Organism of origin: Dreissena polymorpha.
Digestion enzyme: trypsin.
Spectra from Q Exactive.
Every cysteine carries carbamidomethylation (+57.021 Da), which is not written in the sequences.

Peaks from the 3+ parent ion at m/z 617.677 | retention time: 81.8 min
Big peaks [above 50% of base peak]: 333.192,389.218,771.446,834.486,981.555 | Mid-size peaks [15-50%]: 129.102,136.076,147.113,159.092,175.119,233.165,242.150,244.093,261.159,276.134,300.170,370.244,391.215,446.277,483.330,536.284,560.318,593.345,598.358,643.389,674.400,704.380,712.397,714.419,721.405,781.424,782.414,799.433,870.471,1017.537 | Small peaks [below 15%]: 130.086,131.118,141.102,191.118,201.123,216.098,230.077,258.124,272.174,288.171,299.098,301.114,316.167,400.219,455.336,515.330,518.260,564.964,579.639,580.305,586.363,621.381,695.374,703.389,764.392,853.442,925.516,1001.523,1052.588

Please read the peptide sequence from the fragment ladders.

Charge 3+ and m/z 617.677 put the neutral mass of the precursor at 1850.009 Da.

Reading the y ions from the C-terminus, with water plus a proton (19.018) as the start:
y1 147.113: +128.095 = K
y2 333.192: +186.079 = W
y3 446.277: +113.085 = L/I
y4 593.345: +147.068 = F
y5 721.405: +128.060 = Q
y6 834.486: +113.081 = L/I
y7 981.555: +147.069 = F
y8 1052.588: +71.033 = A
Step from the last y ion to MH+: 798.43 = a gap, left open

b ladder as read from the N-terminus, with a proton (1.007) as the base:
b ion 370.244: +369.237 = a gap, left open
b ion 483.330: +113.086 = L/I
b ion 598.358: +115.028 = D
b ion 712.397: +114.039 = N
b ion 799.433: +87.036 = S
b ion 870.471: +71.038 = A
b ion 1017.537: +147.066 = F

Sequence with mass gaps: <gap 369.237>LDNSAFLQFLWK. L = Leu or Ile.

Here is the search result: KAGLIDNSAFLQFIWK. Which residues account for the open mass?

Gap 369.237 -> KAGL (369.238)
The peptide's calculated mass is 1850.009 Da.

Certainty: 0.99
Identified fragments:
y1-H2O	129.10
y1-NH3	130.09
y1	147.11
immonium W	159.09
int DN	230.08
b5-H2O^2	233.17
int LQ	242.15
int FL	261.16
int IW-CO	272.17
int QF	276.13
int IW	300.17
y2-NH3	316.17
y2	333.19
b4	370.24
int FLQ	389.22
b8-H2O^2	391.22
b8^2	400.22
y3	446.28
a5	455.34
b5	483.33
int FLQF	536.28
y4	593.35
b6	598.36
b7-NH3	695.37
y5-NH3	704.38
b7	712.40
y5	721.41
b8-H2O	781.42
b8-NH3	782.41
b8	799.43
y6	834.49
b9-NH3	853.44
b9	870.47
y7	981.56
b10	1017.54
y8	1052.59